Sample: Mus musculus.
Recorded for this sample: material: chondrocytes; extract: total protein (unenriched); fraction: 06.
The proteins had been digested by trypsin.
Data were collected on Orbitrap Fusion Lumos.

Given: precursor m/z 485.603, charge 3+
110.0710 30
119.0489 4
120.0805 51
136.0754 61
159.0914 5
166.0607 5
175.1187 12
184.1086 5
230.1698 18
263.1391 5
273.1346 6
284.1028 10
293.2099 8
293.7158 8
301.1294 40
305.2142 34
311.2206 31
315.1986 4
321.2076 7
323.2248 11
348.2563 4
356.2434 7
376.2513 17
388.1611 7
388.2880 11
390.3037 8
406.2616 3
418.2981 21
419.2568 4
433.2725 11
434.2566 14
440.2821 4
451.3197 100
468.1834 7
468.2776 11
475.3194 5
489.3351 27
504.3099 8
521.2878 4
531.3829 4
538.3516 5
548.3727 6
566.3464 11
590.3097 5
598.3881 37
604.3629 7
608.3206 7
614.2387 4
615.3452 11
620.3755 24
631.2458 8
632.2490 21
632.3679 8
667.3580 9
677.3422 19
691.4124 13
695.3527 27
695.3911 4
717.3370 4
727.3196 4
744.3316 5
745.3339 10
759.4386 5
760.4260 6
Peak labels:
451.3197: y1 +K(tmtpro)
598.3881: y2 +F
356.2434: y3(2+) +L
301.1294: b2 +YH
388.1611: b3 +S
631.2458: b5 +QD
744.3316: b6 +L
273.1346: a2
468.1834: internal HSQD
110.0710: imm. H
120.0805: imm. F
136.0754: imm. Y
305.2142: intact tag
Candidates, best first:
#1 YHSQDLLFK(tmtpro) [99%]
Mods: a TMTpro tag on K9
Chemical formula: C62[13C]7H104N14[15N]2O18
Monoisotopic mass: 1453.7890 Da
Share of listed intensity explained: 44%
Taxon: Mus musculus
Order taken from the database: Y1-H2, Q4-D5